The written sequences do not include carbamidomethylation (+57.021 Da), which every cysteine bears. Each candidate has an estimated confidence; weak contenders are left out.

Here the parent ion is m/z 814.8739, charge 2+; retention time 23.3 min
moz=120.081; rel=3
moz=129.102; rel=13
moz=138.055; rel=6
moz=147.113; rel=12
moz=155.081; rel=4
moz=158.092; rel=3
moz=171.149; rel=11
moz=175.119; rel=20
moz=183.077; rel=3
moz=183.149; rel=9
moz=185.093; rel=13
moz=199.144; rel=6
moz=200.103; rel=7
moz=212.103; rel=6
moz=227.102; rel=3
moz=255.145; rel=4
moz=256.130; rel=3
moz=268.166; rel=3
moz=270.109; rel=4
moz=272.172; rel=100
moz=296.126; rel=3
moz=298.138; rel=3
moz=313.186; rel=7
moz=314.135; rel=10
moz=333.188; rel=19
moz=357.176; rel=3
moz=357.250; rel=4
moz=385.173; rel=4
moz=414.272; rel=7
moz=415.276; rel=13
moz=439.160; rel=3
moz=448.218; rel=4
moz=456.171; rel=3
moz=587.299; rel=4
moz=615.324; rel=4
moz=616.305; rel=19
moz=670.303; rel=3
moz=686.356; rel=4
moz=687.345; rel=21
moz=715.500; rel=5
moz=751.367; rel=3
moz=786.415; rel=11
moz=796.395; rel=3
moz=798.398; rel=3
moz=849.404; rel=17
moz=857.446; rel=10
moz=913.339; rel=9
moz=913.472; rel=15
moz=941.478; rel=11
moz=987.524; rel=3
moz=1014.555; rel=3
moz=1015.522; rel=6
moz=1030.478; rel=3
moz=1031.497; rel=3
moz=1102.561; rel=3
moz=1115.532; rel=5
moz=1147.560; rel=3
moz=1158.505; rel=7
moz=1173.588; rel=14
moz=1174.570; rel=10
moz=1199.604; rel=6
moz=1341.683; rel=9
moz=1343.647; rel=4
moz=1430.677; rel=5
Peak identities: y(1)-NH3 (158.092) | y(1) (175.119) | b(2) (185.093) | y(2)-NH3 (255.145) | y(2) (272.172) | b(3)-H2O (296.126) | int(PEA) (298.138) | b(3) (314.135) | a(4) (357.176) | b(4) (385.173) | int(PQEVTD) (670.303) | y(8) (941.478) | y(10) (1115.532)
Peptide matches:
* SPEAESSPQEVTDPR, 99%
Precursor mass error: +0.4 ppm
Explained intensity: 33%
Protein's organism: Ovis aries
Measured neutral mass: 1627.733 Da
Order taken from the database: S1-P2, P8-D13

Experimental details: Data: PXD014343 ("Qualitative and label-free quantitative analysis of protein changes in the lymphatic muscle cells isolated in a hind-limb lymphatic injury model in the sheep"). Biological source: Ovis aries. Sample conditions: material: primary lymphatic muscle cells (cultured); medium: DMEM high glucose with 10% fetal bovine serum; pooling: cells pooled from three sheep by leg of origin. Digest: trypsin. For these measurements the instrument was Q Exactive.